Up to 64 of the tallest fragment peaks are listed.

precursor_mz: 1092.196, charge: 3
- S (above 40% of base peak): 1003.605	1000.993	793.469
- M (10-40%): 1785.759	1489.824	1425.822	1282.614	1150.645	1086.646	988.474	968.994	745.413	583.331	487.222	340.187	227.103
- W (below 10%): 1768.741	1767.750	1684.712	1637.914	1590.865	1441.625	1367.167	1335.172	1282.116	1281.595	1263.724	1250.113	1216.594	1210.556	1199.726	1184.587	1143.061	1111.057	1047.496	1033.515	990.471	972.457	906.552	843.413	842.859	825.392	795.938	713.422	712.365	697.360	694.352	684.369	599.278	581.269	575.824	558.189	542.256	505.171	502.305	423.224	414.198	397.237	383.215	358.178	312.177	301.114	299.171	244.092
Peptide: IGAGDQGLMFGYAC[+57.0215]NETPELM[+15.9949]PLPISLAHR
Posterior probability: 99%
Alternatives: n/a
Molecular formula: C143H224N38O44S3 | Calculated mass: 3273.5621 Da | Explained intensity: 84% | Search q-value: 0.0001 | From protein: S-adenosylmethionine synthase (metK, P72871)
What each peak is: 227.103 (internal PE), 244.092 (internal DQ), 299.171 (b4), 301.114 (internal GDQ), 312.177 (y2), 340.187 (internal PEL), 358.178 (internal LM[+15.9949]P), 383.215 (y3), 397.237 (y7^2), 414.198 (b5), 487.222 (internal PELM[+15.9949]), 502.305 (y9^2), 505.171 (internal C[+57.0215]NET), 542.256 (b6), 575.824 (y10^2), 581.269 (b7-18), 583.331 (y5), 599.278 (b7), 684.369 (a8), 694.352 (b8-18), 697.360 (internal PELM[+15.9949]PL), 712.365 (b8), 745.413 (y13^2), 793.469 (y7), 795.938 (y14^2), 825.392 (b9-18), 906.552 (y8), 972.457 (b10-18), 990.471 (b10), 1003.605 (y9), 1047.496 (b11), 1086.646 (y10-64), 1111.057 (y20-64^2), 1143.061 (y20^2), 1150.645 (y10), 1184.587 (y21-64^2), 1199.726 (y11-64), 1210.556 (b12), 1216.594 (y21^2), 1250.113 (y22-64^2), 1263.724 (y11), 1281.595 (b13), 1282.116 (y22^2), 1282.614 (y22^2 isotope), 1335.172 (y24-64^2), 1367.167 (y24^2), 1425.822 (y13-64), 1441.625 (b14), 1489.824 (y13), 1590.865 (y14), 1684.712 (b16), 1767.750 (b17-18), 1768.741 (b17-17), 1785.759 (b17)

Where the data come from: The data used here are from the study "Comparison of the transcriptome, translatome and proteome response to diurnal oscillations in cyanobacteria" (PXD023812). The sample derives from Synechocystis sp. PCC 6803 substr. GT-I. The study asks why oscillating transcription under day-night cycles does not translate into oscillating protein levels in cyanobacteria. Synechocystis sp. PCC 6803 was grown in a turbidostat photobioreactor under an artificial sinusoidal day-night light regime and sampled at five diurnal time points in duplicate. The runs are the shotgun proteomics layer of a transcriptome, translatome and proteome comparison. Recorded for this sample: strain: PCC 6803 substrain GT-I; material: cells; medium: BG-11; setting: turbidostat photobioreactor, artificial day-night light regime, 7% CO2. Enzymatic digestion was performed using trypsin. Acquired on Q Exactive HF with HCD.